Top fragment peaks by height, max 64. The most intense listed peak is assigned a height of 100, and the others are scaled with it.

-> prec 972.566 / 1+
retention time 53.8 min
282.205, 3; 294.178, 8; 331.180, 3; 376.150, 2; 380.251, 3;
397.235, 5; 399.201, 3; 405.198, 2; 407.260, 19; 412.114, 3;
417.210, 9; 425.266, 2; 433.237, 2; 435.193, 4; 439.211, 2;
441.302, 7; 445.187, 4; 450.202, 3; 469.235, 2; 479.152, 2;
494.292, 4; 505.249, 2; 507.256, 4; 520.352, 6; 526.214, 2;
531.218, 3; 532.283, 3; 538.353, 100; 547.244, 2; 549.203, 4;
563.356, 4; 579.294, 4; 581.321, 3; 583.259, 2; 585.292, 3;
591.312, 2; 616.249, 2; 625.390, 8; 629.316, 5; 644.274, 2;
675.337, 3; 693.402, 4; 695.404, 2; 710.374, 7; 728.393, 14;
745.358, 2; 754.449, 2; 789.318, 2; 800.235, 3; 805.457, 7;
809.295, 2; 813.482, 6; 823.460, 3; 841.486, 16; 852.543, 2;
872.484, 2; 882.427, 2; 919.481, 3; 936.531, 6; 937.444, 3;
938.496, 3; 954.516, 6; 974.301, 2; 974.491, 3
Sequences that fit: {"LFSSPPVIL": "very strong, 98%"}
Elemental formula: C48H77N9O12
Calculated mass: 971.5692 Da
Bond coverage: 6 of 8
Source protein: Major prion protein (PRNP, P04156)
Location: 234-242
Fragment assignments: 294.178 (internal PPV), 407.260 (internal PPVI), 417.210 (b4-H2O+), 441.302 (y4+), 532.283 (b5+), 538.353 (y5+), 625.390 (y6+), 629.316 (b6+), 710.374 (b7-H2O+), 728.393 (b7+), 813.482 (a8+), 823.460 (b8-H2O+), 841.486 (b8+)

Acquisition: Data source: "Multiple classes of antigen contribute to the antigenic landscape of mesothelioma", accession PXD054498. The sample derives from Homo sapiens. Sample details: material: pleural effusion cells; clinical group: epithelioid malignant pleural mesothelioma; extract: HLA class I peptides (W6/32 immunoprecipitation). Which protease was used? None; the peptides were measured undigested. Tandem mass spectra were obtained on Bruker Daltonics timsTOF series.